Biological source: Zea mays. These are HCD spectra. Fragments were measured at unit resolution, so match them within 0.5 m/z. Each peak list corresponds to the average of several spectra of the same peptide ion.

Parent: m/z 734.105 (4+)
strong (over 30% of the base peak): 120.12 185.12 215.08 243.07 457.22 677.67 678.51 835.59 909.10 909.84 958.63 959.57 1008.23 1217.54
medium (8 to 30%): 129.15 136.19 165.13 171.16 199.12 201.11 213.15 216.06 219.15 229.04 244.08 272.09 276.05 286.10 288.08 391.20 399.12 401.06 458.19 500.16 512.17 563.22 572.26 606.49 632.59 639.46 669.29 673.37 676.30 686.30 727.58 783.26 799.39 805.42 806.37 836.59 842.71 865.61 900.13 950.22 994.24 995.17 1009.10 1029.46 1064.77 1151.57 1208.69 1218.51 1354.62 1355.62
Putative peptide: LEFQ(deam)DGDLVVFSEVHGMTELNDGKPR
Estimated confidence: 0.99
Modifications: deamidation on Q4; Monoisotopic mass: 2932.3913 Da; Matched intensity: 50%; Bond coverage: 15 of 25
Assigned peaks: 958.63 is y17(2+); 120.12 is imm(F); 909.10 is y16(2+); 243.07 is b2; 457.22 is y4; 215.08 is a2; 835.59 is y15(2+); 1008.23 is y18(2+); 1217.54 is y11; 272.09 is y2; 1218.51 is y11+i; 1354.62 is y12; 727.58 is y13(2+); 1029.46 is y9; 686.30 is y6; 669.29 is y6-17; 1355.62 is y12+i; 572.26 is y5; 799.39 is y7; 458.19 is y4+i; 639.46 is y17(3+); 1064.77 is y19(2+); 606.49 is y16(3+)